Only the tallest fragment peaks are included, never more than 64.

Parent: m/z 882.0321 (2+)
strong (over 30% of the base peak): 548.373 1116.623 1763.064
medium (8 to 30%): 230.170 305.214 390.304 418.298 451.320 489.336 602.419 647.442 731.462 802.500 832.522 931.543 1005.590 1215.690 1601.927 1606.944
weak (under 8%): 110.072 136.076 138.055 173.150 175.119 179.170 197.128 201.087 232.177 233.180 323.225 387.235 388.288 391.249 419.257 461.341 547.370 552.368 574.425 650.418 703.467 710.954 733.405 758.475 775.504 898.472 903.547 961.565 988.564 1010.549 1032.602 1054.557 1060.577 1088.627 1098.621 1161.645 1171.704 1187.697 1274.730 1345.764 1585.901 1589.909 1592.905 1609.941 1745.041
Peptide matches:
1) (+304.21)-LALEAEGQVPK(+304.21) (confidence 0.99)
PTMs: a TMTpro tag on the N-terminus and a TMTpro tag on K11 | Molecular formula: C67[13C]14H137N15[15N]4O23 | Error: +0.6 ppm | Explained intensity: 76% | Cleavages seen: 10 of 10 | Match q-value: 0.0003 | Neutral mass: 1762.050 Da
Annotated peaks:
* 197.128 = int VP
* 201.087 = int EA
* 305.214 = intact tag
* 390.304 = a1
* 418.298 = b1
* 451.320 = y1
* 461.341 = a2
* 489.336 = b2
* 548.373 = y2
* 574.425 = a3
* 602.419 = b3
* 647.442 = y3
* 703.467 = a4
* 731.462 = b4
* 758.475 = y4-NH3
* 775.504 = y4
* 802.500 = b5
* 832.522 = y5
* 903.547 = a6
* 931.543 = b6
* 961.565 = y6
* 988.564 = b7
* 1032.602 = y7
* 1088.627 = a8
* 1098.621 = b8-H2O
* 1116.623 = b8
* 1161.645 = y8
* 1187.697 = a9
* 1215.690 = b9
* 1274.730 = y9
* 1345.764 = y10
* 1763.064 = precursor

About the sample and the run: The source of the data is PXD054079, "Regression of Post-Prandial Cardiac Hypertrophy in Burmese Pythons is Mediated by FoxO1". The sample originates from Python bivittatus. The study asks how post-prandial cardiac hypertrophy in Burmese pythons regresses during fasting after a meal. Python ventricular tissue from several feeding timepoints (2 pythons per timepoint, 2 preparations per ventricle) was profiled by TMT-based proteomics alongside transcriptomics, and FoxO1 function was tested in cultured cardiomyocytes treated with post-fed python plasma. Recorded for this sample: material: heart ventricle tissue; mixed: pooled feeding timepoints (TMT multiplex). The digest was prepared with trypsin. Measured on Q Exactive HF-X. Multiply charged fragments may be listed at their singly charged m/z, since the data were charge-deconvoluted.